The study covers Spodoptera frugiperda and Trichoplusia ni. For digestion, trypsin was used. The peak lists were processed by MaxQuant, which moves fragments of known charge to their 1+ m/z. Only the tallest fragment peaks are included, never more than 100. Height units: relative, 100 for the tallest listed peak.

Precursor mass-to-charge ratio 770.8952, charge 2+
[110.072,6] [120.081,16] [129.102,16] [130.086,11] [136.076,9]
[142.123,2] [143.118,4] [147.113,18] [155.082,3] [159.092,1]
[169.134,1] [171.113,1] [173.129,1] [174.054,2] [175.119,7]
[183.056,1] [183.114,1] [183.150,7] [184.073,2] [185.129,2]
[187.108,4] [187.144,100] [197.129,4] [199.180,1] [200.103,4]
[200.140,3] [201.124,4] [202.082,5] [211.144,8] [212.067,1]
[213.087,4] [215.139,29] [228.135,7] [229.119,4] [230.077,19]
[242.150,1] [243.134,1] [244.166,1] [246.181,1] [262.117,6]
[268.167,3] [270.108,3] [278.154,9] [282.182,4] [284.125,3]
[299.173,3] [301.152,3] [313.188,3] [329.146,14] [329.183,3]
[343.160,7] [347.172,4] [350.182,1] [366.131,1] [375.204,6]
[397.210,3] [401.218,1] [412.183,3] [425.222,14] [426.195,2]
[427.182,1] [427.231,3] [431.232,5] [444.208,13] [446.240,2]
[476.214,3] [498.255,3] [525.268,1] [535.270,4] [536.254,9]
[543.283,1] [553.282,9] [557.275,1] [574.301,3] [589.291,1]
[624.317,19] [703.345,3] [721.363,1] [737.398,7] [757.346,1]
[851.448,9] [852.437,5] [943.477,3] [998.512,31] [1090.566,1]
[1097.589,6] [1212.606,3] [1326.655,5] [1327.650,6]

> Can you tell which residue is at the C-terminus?
K, that is, lysine.

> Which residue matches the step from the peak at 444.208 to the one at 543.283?
The difference is 99.075, which corresponds to valine (V), residue mass 99.068.

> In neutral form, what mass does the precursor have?
The m/z less the proton mass (1.00728), all multiplied by 2, is 1539.776 Da.

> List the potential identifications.
TLNDVFNLAQFMK
Match probability: 0.99

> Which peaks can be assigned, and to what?
147.113 = y1, 278.154 = y2, 425.222 = y3, 553.282 = y4, 624.317 = y5, 737.398 = y6, 851.448 = y7, 998.512 = y8, 1097.589 = y9, 1212.606 = y10, 1326.655 = y11, 215.139 = b2, 329.183 = b3, 444.208 = b4, 543.283 = b5, 129.102 = y1-H2O, 130.086 = y1-NH3, 535.270 = y4-H2O, 536.254 = y4-NH3, 197.129 = b2-H2O, 426.195 = b4-H2O, 427.182 = b4-NH3, 525.268 = b5-H2O, 187.144 = a2, 185.129 = LA internal, 200.103 = AQ internal, 200.140 = LN-CO internal, 202.082 = ND-CO internal, 228.135 = LN internal, 230.077 = ND internal, 262.117 = FN internal, 299.173 = NLA internal, 313.188 = LAQ internal, 329.146 = NDV internal, 343.160 = LND internal, 347.172 = AQF internal, 375.204 = FNL internal, 427.231 = NLAQ internal, 446.240 = FNLA internal, 476.214 = NDVF internal, 120.081 = imm. F, 1327.650 = y11 isotope

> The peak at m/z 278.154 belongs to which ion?
m/z 278.154 is y2: the last 2 residues (MK), charge 1+.

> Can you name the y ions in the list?
y1, y2, y3, y4, y5, y6, y7, y8, y9, y10 and y11.